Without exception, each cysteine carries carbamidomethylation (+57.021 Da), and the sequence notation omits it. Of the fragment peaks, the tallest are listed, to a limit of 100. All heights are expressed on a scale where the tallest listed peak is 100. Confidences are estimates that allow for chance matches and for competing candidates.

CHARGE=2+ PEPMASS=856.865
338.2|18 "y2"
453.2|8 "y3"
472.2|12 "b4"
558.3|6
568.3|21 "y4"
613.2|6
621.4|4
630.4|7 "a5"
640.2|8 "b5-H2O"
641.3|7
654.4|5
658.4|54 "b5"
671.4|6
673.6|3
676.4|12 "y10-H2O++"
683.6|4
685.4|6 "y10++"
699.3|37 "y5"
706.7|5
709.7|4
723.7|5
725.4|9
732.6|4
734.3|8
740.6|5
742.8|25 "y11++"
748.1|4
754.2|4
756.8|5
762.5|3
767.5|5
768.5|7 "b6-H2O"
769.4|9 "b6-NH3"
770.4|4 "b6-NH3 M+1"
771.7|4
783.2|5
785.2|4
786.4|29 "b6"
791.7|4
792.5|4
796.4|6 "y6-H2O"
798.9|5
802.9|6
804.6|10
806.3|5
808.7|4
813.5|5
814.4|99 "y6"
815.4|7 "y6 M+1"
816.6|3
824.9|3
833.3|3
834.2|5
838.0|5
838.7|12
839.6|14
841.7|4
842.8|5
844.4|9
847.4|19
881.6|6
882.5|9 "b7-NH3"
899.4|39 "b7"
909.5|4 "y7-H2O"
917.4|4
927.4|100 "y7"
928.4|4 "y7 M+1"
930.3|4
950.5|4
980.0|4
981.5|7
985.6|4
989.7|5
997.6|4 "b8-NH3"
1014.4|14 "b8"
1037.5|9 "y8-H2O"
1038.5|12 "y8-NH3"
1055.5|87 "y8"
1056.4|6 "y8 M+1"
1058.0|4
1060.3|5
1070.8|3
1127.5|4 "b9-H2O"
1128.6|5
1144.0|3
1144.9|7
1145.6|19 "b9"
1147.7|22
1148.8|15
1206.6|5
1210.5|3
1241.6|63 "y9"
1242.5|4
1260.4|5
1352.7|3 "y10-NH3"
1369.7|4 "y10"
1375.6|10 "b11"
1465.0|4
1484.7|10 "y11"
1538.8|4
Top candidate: DIDQWQLDMDDYR (near certain, 99%)
Modifications: none; Molecular formula: C73H105N19O27S; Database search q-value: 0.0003; Residues whose order the peaks leave open: D1-I2, Y12-R13

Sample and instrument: The sample was taken from Bacillus subtilis subsp. subtilis str. 168. Sample conditions: strain: 168 trp+; material: cells (intracellular proteins); extract: Arg-C digest; method: LTQ Orbitrap Elite, CID. Fragmentation method: CID. Expect fragment mass errors of up to 0.5 m/z.